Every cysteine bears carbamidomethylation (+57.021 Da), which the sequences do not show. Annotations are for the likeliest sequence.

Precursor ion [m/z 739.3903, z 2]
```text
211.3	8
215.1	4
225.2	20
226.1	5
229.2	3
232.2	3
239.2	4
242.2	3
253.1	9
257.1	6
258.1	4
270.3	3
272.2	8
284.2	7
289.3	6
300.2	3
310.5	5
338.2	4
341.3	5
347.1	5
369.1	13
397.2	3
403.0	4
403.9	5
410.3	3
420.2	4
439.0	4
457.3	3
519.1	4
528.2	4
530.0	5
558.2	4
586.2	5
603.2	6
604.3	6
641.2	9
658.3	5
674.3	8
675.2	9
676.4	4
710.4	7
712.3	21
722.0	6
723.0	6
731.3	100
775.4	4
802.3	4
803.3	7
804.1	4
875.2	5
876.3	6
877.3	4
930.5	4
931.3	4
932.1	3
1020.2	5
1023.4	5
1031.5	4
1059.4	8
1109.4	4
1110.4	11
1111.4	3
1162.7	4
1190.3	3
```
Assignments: 232.2 y2 +GR | 420.2 y4 +MG | 875.2 y8 | 1109.4 y10 +SF | 369.1 b3 +RLV | 603.2 b5 +SF | 674.3 b6 +A | 802.3 b7 +Q | 930.5 b8 +Q | 253.1 b2-NH3 | 586.2 b5-NH3 | 242.2 a2 | 341.3 a3 | 731.3 p-NH3^2+
Proposed peptide: RLVSFAQQQMGGR - 99%
Mods: none; Chemical formula: C62H104N22O18S; Share of listed intensity explained: 38%; Cleavages seen: 7 of 12; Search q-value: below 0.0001; Source protein: Small, acid-soluble spore protein B (sspB, P04832); Position in protein: 53-65; Protein's organism: Bacillus subtilis; Observed mass: 1476.766 Da

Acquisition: The analysed material came from Bacillus subtilis subsp. subtilis NCIB 3610 = ATCC 6051 = DSM 10. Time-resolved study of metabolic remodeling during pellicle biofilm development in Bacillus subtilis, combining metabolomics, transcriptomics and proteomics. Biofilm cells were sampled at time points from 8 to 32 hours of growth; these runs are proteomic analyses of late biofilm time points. Sample details: strain: NCIB 3610; material: pellicle biofilm cells; time: 28 h. The digest was prepared with trypsin. Fragmentation used: HCD. Fragment m/z values are accurate only to about 0.5.